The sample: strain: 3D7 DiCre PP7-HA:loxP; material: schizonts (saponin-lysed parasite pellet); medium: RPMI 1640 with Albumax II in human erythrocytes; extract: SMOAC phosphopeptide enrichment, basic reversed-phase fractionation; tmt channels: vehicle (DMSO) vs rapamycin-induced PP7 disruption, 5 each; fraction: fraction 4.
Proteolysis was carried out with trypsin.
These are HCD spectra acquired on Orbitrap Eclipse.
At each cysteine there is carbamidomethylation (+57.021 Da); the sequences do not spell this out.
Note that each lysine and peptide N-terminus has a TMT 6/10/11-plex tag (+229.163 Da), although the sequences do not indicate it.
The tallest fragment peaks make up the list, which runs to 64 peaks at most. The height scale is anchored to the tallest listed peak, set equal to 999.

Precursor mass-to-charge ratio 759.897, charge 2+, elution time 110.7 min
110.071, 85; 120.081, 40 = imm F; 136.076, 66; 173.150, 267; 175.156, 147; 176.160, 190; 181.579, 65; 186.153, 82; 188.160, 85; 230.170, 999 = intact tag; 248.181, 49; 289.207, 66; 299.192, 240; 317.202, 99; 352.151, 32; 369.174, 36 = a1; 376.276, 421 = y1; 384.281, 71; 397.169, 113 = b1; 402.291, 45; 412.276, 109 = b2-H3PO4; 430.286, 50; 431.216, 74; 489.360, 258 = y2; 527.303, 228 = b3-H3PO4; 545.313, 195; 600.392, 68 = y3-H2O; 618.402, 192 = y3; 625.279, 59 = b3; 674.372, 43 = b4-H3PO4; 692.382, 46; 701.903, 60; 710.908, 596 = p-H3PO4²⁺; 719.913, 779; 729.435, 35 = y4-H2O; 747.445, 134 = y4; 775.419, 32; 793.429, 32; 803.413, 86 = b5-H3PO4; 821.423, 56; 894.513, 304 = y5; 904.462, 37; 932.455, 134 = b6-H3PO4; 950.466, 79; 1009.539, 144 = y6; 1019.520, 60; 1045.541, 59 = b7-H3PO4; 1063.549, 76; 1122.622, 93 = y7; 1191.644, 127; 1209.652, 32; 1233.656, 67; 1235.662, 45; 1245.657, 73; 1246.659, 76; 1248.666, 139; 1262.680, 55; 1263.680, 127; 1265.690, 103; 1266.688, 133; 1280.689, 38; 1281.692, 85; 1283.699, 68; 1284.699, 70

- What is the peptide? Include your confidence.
  S[+79.9663]IDFEELK (prob. 0.99)

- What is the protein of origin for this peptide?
  Mitogen-activated protein kinase phosphatase 1, putative (PF3D7_1305500, Q8IER0), residues 5 to 12.

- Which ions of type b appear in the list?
  b1 and b3.